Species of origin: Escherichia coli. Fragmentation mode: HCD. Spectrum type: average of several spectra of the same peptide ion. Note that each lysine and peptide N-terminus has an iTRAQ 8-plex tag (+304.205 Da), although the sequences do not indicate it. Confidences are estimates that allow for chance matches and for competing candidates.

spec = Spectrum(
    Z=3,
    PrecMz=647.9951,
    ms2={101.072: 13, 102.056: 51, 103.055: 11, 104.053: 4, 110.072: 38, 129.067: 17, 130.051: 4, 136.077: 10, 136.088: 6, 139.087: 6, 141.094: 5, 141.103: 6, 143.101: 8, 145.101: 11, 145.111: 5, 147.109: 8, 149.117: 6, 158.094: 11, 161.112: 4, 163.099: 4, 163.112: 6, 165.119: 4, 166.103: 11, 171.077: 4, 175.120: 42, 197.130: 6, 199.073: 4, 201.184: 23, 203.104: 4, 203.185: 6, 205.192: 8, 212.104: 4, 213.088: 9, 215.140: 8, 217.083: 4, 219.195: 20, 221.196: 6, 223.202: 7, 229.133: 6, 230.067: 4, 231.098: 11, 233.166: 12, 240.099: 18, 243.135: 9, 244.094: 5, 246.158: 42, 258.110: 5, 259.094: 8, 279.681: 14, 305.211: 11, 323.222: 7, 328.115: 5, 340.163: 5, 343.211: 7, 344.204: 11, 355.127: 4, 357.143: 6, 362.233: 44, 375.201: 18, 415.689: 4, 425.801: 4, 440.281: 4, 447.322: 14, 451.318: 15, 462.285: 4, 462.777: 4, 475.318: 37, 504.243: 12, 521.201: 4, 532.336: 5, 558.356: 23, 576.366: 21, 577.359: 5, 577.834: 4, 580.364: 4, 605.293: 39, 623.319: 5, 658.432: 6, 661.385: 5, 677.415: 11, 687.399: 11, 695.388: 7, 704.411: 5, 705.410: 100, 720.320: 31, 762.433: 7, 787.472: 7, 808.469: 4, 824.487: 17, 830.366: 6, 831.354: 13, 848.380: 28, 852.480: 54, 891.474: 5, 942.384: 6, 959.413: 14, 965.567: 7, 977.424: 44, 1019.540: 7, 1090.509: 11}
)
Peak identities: y1 = 175.120; y2 = 246.158; y3 = 375.201; y4 = 504.243; y5 = 605.293; y6 = 720.320; y7 = 848.380; y8 = 977.424; y9 = 1090.509; b1 = 362.233; b2 = 475.318; b3 = 576.366; b4 = 705.410; b5 = 852.480; b6 = 965.567; y1-17 = 158.094; y2-17 = 229.133; y7-18 = 830.366; y7-17 = 831.354; y7-18^2 = 415.689; y8-18 = 959.413; b3-18 = 558.356; b4-18 = 687.399; a2 = 447.322; a4 = 677.415; a5 = 824.487; internal-IT-18 = 197.130; internal-DT-18 = 199.073; internal-TE-28 = 203.104; internal-TE-18 = 213.088; internal-IT = 215.140; internal-DT = 217.083; internal-TE = 231.098; internal-EQ-18 = 240.099; internal-IE = 243.135; internal-QD = 244.094; internal-EQ = 258.110; internal-EE = 259.094; Imm-Q = 101.072; Imm-E = 102.056; tag ion = 305.211
Suggested sequence: GITEFIEQDTEEAR
Certainty: confident, 99%
Formula: C76[13C]7H132N21[15N]O31 | Matched intensity: 65% | Bonds covered: 13 of 13 | Order not fixed by the main ion series: none